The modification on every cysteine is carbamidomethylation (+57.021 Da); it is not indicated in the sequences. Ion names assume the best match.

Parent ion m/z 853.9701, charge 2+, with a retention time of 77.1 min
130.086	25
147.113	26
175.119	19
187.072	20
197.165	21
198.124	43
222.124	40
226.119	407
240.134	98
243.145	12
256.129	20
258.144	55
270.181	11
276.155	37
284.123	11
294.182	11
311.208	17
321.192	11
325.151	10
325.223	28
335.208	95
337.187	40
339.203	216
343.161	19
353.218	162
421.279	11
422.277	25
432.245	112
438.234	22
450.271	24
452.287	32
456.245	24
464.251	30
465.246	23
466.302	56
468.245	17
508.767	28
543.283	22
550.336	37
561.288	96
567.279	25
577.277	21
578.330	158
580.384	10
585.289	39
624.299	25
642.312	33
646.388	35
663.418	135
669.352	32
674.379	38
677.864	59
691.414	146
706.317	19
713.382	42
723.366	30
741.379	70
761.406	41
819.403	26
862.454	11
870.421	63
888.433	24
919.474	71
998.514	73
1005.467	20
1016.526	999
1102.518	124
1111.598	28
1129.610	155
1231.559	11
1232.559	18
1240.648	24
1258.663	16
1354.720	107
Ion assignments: 147.113 [y1]; 276.155 [y2]; 432.245 [y4]; 561.288 [y5]; 761.406 [y7]; 862.454 [y8]; 919.474 [y9]; 1016.526 [y10]; 508.767 [y10++]; 1129.610 [y11]; 1354.720 [y13]; 677.864 [y13++]; 240.134 [b2]; 353.218 [b3]; 450.271 [b4]; 578.330 [b5]; 691.414 [b6]; 130.086 [y1-NH3]; 258.144 [y2-H2O]; 998.514 [y10-H2O]; 1111.598 [y11-H2O]; 1240.648 [y12-NH3]; 669.352 [y13-NH3++]; 222.124 [b2-H2O]; 335.208 [b3-H2O]; 1258.663 [b12-NH3]; 325.223 [a3]; 422.277 [a4]; 550.336 [a5]; 663.418 [a6]; 187.072 [int. EG]; 198.124 [int. PQ-CO]; 226.119 [int. PQ]; 256.129 [int. PGT]; 339.203 [int. LPQ]; 343.161 [int. PGTS]; 452.287 [int. LPQL]; 456.245 [int. PGTSI]; 585.289 [int. PGTSIE]
What it could be:
1) [-17.0265]-QKLPQLPGTSIEGVEK (0.99)
Calculated mass: 1705.9251 Da
Matched intensity: 79%
Backbone bonds with an ion: 12 of 15
Order not fixed by the main ion series: Q1-K2, S10-I11, G13-V14

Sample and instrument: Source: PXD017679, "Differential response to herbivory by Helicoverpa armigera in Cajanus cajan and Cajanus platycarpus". The biological source of the sample is Cajanus cajan. Conditions of this sample: material: leaf. Digestion of the proteins employed trypsin. Tandem mass spectra were obtained on Q Exactive HF.